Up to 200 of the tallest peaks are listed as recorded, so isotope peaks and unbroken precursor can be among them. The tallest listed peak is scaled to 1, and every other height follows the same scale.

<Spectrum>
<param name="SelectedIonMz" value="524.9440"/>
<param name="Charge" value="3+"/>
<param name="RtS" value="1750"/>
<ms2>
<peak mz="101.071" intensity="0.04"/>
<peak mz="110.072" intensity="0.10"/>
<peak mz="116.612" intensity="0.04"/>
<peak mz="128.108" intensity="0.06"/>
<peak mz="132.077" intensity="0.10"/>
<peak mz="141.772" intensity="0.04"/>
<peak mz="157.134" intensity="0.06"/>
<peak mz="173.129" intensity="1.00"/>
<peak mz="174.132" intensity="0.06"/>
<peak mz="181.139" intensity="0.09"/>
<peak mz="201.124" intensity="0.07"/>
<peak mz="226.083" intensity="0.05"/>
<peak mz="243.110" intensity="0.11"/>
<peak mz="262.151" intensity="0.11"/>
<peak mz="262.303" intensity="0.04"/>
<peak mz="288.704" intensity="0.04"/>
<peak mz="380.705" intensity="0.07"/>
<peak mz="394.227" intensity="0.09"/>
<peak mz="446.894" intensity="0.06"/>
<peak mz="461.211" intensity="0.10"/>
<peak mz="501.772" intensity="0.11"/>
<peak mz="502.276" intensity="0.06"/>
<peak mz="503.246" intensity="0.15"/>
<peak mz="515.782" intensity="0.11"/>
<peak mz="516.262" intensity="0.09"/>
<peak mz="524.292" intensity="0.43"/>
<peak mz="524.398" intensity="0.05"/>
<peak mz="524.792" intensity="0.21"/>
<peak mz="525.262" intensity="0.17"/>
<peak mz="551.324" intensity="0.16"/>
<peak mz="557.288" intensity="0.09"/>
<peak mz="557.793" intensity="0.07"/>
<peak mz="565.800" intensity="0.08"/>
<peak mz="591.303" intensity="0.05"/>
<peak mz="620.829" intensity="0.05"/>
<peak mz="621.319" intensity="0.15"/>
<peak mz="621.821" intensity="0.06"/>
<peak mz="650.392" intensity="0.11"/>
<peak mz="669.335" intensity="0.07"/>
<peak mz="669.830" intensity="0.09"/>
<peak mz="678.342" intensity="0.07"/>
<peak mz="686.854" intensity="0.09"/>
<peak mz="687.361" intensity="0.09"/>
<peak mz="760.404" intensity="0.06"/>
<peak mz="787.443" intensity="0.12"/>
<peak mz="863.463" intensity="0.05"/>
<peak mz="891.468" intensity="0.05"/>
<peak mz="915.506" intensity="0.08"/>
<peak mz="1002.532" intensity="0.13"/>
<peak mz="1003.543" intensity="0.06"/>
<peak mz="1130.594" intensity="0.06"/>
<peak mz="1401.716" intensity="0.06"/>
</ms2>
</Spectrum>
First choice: SINQQSGAHVELQR(+6.02) (prob. 0.99)
Elemental formula: C58[13C]6H107N23O23 | Calculated monoisotopic mass: 1571.8111 Da | Observed mass: 1571.810 Da | Order not shown by the fragments: S1-I2, N3-Q4, G7-A8, E11-Q13
Matched peaks: 181.139 -> y1; 551.324 -> y4; 650.392 -> y5; 787.443 -> y6; 394.227 -> y6^2; 915.506 -> y8; 1002.532 -> y9; 501.772 -> y9^2; 1130.594 -> y10; 565.800 -> y10^2; 686.854 -> y12^2; 201.124 -> b2; 557.288 -> y10-NH3^2; 620.829 -> y11-H2O^2; 621.319 -> y11-NH3^2; 678.342 -> y12-NH3^2; 503.246 -> b10-NH3^2; 173.129 -> a2; 243.110 -> int(NQ); 101.071 -> immonium Q; 110.072 -> immonium H; 174.132 -> a2+i; 502.276 -> y9^2+i; 557.793 -> y10-NH3^2+i; 621.821 -> y11-NH3^2+i; 687.361 -> y12^2+i; 1003.543 -> y9+i

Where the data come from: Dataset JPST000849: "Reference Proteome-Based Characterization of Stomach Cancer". The sample originates from Homo sapiens. Conditions of this sample: strain: MKN-45; material: cells; health: stomach cancer; fraction: fraction 7. Proteolytic enzyme: trypsin. Peptides were fragmented with HCD and the spectra were recorded on Q Exactive.